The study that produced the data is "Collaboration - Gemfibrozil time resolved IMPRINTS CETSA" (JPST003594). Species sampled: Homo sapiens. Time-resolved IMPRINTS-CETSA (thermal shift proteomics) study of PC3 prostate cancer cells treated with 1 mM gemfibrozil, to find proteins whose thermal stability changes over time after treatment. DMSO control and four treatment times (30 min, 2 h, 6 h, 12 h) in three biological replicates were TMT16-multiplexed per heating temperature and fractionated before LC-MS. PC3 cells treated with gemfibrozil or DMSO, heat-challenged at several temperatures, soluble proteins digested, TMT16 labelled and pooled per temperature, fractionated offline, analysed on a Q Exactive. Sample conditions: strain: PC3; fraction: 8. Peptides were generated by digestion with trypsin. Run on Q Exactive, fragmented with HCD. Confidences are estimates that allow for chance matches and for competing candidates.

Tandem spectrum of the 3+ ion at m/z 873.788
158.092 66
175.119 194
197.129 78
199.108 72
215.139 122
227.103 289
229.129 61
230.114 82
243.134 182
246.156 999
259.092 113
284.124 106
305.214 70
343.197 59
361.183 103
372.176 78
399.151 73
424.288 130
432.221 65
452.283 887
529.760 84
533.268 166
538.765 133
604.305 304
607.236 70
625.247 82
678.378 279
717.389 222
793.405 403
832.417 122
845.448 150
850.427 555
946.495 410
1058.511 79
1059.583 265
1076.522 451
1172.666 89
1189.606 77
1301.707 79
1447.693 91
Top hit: (+304.21)-FPEDGPELEEILTQLATADAR
Conf.: confident, 99%
Elemental formula: C109[13C]7H184N26[15N]2O40
Monoisotopic mass: 2618.3400 Da
Share of listed intensity explained: 96%
Cleavages seen: 18 of 20
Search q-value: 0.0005
Observed mass: 2618.342 Da
Annotation:
158.092 66 y1-NH3
175.119 194 y1
197.129 78 internal LT-H2O
199.108 72 internal PE-CO
215.139 122 internal LT
227.103 289 internal PE
229.129 61 y2-NH3
230.114 82 internal TQ
243.134 182 internal EL
246.156 999 y2
259.092 113 internal EE
284.124 106 internal GPE
305.214 70 cleaved tag
343.197 59 internal LTQ
361.183 103 y3
372.176 78 internal ELE
399.151 73 internal PEDG
424.288 130 a1
432.221 65 y4
452.283 887 b1
529.760 84 none
533.268 166 y5
538.765 133 none
604.305 304 y6
607.236 70 none
625.247 82 internal PEDGPE
678.378 279 b3
717.389 222 y7
793.405 403 b4
832.417 122 b5-H2O
845.448 150 y8
850.427 555 b5
946.495 410 y9
1058.511 79 b7-H2O
1059.583 265 y10
1076.522 451 b7
1172.666 89 y11
1189.606 77 b8
1301.707 79 y12
1447.693 91 b10